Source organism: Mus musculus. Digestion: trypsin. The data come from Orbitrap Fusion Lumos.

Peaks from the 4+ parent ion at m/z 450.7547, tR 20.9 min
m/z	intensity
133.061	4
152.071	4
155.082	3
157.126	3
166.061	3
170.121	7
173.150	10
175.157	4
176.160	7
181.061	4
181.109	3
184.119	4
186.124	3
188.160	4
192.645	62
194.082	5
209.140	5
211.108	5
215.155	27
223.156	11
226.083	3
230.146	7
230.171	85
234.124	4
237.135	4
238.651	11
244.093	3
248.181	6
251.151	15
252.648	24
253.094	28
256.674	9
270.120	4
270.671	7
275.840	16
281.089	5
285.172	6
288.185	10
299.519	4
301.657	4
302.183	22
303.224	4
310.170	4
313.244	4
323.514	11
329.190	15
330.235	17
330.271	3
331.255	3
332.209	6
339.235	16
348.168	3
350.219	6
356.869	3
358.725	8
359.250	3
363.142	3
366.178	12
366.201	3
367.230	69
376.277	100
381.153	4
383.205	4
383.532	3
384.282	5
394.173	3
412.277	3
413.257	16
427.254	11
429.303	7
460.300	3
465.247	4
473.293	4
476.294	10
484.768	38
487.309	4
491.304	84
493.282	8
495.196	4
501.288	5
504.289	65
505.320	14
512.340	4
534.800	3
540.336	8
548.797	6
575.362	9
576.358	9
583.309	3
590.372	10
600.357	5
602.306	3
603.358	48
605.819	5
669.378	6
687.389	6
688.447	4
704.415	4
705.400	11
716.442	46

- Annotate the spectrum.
  y1 at 376.28, y2 at 491.30, y3 at 590.37, y4 at 704.42, b1 at 367.23, b1²⁺ at 184.12, b2 at 504.29, b2²⁺ at 252.65, b3 at 603.36, b3²⁺ at 302.18, b4 at 716.44, b4²⁺ at 358.73, b5²⁺ at 427.25, b5³⁺ at 285.17, b6²⁺ at 484.77, b6³⁺ at 323.51, b7²⁺ at 548.80, b7³⁺ at 366.20, b8²⁺ at 605.82, y1-NH3 at 359.25, y2-H2O at 473.29, y4-NH3 at 687.39, y6-H2O²⁺ at 465.25, a1 at 339.24, a2 at 476.29, a3 at 575.36, a4 at 688.45, int(HV-CO) at 209.14, int(LH-CO) at 223.16, int(HV) at 237.14, int(DQ) at 244.09, int(LH) at 251.15, int(HD) at 253.09, int(HVL) at 350.22, int(LHD) at 366.18, int(HDQ) at 381.15, int(HDQN) at 495.20, whole tag at 230.17

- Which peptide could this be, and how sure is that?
  #1 (tmt)-HHVLHDQNVDK(tmt), probability 99%

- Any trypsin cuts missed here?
  The peptide contains none.

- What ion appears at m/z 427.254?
  Assignment for m/z 427.254: b5²⁺, i.e. the first 5 residues (HHVLH), charge 2+.

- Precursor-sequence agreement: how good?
  Since the calculated m/z is 450.7534, the error works out to +2.9 ppm.

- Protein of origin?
  2-oxoglutarate dehydrogenase complex component E1 (Ogdh, Q60597), residues 687 to 697.